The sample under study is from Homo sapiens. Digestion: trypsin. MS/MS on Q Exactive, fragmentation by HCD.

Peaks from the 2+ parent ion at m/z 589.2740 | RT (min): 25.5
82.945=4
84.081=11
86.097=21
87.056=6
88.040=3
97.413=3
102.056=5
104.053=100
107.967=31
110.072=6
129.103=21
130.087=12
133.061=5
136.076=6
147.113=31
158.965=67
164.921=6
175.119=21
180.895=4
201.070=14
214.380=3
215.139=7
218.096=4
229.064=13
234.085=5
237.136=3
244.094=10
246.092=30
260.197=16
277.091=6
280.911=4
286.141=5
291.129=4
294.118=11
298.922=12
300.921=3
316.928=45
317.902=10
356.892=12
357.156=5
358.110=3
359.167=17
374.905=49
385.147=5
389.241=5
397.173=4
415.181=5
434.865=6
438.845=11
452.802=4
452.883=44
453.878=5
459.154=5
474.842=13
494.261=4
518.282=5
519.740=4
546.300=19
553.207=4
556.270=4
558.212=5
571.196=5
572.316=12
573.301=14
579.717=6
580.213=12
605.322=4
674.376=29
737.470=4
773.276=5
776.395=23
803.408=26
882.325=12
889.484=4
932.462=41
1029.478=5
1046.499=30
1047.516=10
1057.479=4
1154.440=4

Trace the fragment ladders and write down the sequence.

The 2+ precursor ion, m/z 589.2740, has neutral mass 1176.533 Da.

y series, C-terminal residue first, counted from water plus a proton (19.018):
y1 147.113: +128.095 = K
y2 260.197: +113.084 = L/I
y3 389.241: +129.044 = E
y4 518.282: +129.041 = E
y? 674.376: +156.094 = possibly R, or G + V (order not shown)
y? 803.408: +129.032 = E
y? 932.462: +129.054 = E
y? 1046.499: +114.037 = N
The gap from the last y ion to the whole peptide (MH+) is 131.04, which corresponds to M

Together the steps give MNEE[156.094]EELK, with each open stretch written as its mass. L = Leu or Ile.

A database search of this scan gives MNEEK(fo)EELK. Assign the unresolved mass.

- K(fo): calculated 156.090, observed 156.094
Its calculated mass is 1176.533 Da, and the precursor gives 1176.533.

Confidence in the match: 90%
Peak annotations: 147.113 is y1+, 260.197 is y2+, 389.241 is y3+, 518.282 is y4+, 674.376 is y5+, 803.408 is y6+, 932.462 is y7+, 1046.499 is y8+, 246.092 is b2+, 129.103 is y1-H2O+, 130.087 is y1-NH3+, 1029.478 is y8-NH3+, 229.064 is b2-NH3+, 358.110 is b3-NH3+, 218.096 is a2+, 397.173 is internal-EEK(fo)-H2O, 415.181 is internal-EEK(fo), 84.081 is K-NH3 immonium, 86.097 is L/I immonium, 87.056 is N immonium, 102.056 is E immonium, 104.053 is M immonium